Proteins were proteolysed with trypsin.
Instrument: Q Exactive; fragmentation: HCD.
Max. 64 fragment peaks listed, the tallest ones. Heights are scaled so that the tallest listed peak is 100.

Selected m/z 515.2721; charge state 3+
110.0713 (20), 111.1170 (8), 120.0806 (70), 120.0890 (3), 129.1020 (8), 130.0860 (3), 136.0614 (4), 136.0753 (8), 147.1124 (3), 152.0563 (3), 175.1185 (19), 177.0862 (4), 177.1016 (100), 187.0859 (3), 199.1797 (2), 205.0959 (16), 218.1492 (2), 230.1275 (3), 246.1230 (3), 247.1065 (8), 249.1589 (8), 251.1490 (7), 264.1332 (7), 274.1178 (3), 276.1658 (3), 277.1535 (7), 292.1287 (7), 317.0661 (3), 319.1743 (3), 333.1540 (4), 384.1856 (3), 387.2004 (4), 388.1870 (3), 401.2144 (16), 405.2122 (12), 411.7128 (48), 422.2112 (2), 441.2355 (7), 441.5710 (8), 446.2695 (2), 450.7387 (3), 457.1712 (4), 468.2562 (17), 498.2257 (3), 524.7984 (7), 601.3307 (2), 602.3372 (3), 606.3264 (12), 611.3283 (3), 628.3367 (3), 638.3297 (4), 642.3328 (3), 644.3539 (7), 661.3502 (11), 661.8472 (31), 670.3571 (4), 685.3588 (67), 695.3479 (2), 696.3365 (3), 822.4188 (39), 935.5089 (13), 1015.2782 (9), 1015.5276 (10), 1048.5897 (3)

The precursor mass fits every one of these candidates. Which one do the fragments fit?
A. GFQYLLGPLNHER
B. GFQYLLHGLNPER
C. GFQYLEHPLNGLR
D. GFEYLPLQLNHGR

B fits best.

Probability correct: 99%
Fragment annotation:
177.1016	a2+
120.0806	F immonium
685.3588	y6+
411.7128	y7++
822.4188	y7+
661.8472	y11-NH3++
110.0713	H immonium
175.1185	y1+
468.2562	y8++
205.0959	b2+
401.2144	y3+
935.5089	y8+
606.3264	y10++
405.2122	int QYL
661.3502	y11-H2O++
249.1589	int YL-CO
136.0753	Y immonium
277.1535	int YL
524.7984	y9++
251.1490	int LH
292.1287	int QY
264.1332	int QY-CO
333.1540	b3+
670.3571	y11++
187.0859	b2-H2O+
1048.5897	y9+
628.3367	y5+
498.2257	y4-NH3+
384.1856	y3-NH3+
422.2112	int HGLN